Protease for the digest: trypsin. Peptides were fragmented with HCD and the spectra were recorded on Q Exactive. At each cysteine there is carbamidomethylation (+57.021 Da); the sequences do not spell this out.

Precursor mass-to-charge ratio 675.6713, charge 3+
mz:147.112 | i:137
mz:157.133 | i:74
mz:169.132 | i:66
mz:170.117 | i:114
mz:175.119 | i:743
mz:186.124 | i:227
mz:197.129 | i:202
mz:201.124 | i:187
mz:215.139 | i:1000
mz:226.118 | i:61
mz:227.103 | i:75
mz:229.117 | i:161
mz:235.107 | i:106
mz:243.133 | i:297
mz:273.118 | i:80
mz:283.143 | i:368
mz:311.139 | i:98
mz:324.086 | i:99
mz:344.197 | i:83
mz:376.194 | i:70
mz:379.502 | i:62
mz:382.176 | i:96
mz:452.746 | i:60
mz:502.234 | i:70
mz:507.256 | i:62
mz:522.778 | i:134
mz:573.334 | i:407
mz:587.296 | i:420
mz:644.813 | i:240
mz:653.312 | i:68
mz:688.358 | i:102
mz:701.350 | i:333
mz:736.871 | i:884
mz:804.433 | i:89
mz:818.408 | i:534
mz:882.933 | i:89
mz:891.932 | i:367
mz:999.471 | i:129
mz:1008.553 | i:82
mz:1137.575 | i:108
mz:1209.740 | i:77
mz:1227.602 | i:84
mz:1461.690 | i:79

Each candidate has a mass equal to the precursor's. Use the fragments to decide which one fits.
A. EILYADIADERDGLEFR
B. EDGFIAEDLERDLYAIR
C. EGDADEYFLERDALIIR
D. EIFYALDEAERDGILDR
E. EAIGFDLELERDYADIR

Answer: D
In terms of matched b and y ions, the counts are 5 for A, 1 for B, 1 for C, 11 for D and 1 for E.

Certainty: 99%
Fragment matches: 175.119 is y1, 201.124 is internal LD-CO, 215.139 is a2, 229.117 is internal LD, 235.107 is internal YA, 243.133 is b2, 273.118 is y2-NH3, 283.143 is internal FY-CO, 311.139 is internal FY, 382.176 is internal FYA, 522.778 is y9++, 573.334 is y5, 587.296 is y10++, 644.813 is y11++, 688.358 is y6, 701.350 is y12++, 736.871 is y13++, 818.408 is y14++, 882.933 is y15-H2O++, 891.932 is y15++